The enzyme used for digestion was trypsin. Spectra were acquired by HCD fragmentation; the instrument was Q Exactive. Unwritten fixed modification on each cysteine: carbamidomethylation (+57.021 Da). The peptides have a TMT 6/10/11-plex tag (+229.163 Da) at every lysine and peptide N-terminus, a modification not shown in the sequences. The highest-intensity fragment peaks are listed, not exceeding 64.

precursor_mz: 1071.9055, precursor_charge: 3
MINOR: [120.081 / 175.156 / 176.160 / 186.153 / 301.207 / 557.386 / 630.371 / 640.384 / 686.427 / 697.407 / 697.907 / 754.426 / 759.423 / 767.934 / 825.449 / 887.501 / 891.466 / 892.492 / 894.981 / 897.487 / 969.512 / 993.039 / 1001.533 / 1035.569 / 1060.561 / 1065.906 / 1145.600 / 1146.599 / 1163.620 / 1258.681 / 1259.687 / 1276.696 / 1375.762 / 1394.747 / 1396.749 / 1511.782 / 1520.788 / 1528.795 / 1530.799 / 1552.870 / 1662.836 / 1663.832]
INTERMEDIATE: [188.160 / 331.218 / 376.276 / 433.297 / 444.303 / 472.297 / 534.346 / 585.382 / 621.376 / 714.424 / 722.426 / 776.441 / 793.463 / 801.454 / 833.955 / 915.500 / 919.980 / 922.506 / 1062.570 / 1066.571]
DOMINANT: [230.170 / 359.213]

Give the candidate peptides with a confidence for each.
ELLESNFTLVGDDGTNKEATSTGK
Confidence in the match: 99%

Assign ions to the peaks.
| m/z | ion |
|---|---|
| 120.081 | immonium F |
| 230.170 | cleaved tag |
| 331.218 | a1 |
| 359.213 | b1 |
| 376.276 | y1 |
| 433.297 | y2 |
| 444.303 | a2 |
| 472.297 | b2 |
| 534.346 | y3 |
| 557.386 | a3 |
| 585.382 | b3 |
| 621.376 | y4 |
| 640.384 | y8++ |
| 686.427 | a4 |
| 697.407 | y9++ |
| 697.907 | y9++ isotope |
| 714.424 | b4 |
| 722.426 | y5 |
| 767.934 | y11-NH3++ |
| 776.441 | y11++ |
| 793.463 | y6 |
| 801.454 | b5 |
| 825.449 | y12-NH3++ |
| 833.955 | y12++ |
| 887.501 | a6 |
| 891.466 | y13++ |
| 897.487 | b6-H2O |
| 915.500 | b6 |
| 919.980 | y14++ |
| 922.506 | y7 |
| 969.512 | y15++ |
| 1062.570 | b7 |
| 1065.906 | parent-H2O+++ |
| 1145.600 | b8-H2O |
| 1146.599 | b17++ |
| 1163.620 | b8 |
| 1258.681 | b9-H2O |
| 1276.696 | b9 |
| 1375.762 | b10 |
| 1530.799 | b12-NH3 |
| 1662.836 | b13 |
| 1663.832 | b13 isotope |

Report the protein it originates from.
PAT complex subunit CCDC47 (Ccdc47, Q9D024), residues 173 to 196.

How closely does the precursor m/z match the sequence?
Theoretical m/z = 1071.9080, thus error = -2.3 ppm.

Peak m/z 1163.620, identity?
Ion b8 is the peak at m/z 1163.620: the first 8 residues (ELLESNFT), charge 1+.

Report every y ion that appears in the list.
y1, y2, y3, y4, y5, y6, y7, y8, y9, y11, y12, y13, y14 and y15.